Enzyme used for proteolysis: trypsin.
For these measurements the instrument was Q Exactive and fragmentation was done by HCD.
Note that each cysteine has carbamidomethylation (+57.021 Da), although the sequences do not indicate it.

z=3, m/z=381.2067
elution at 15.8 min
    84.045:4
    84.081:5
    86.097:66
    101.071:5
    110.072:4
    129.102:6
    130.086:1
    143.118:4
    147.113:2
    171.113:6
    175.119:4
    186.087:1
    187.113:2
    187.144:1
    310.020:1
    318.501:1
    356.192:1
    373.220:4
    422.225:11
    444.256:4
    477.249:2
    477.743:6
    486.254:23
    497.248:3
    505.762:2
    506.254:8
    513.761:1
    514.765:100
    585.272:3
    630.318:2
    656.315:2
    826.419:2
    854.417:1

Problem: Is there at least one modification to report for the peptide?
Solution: No modifications to list.

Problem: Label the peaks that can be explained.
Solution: 514.765 is y10++, 86.097 is Imm-L/I, 486.254 is y9++, 422.225 is y8++, 506.254 is y10-NH3++, 477.743 is y9-NH3++, 171.113 is b2, 101.071 is Imm-Q, 143.118 is a2, 373.220 is y3, 175.119 is y1, 84.045 is Imm-E-H2O, 444.256 is y4, 505.762 is y10-H2O++, 630.318 is y6, 826.419 is y8-NH3, 187.113 is y3++, 477.249 is y9-H2O++, 186.087 is int GQ, 356.192 is b4

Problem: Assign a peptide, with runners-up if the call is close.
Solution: LGQGRGEAPTR (prob. 99%)

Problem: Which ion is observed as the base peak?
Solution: That peak, m/z 514.765, is y10++: the last 10 residues (GQGRGEAPTR), charge 2+.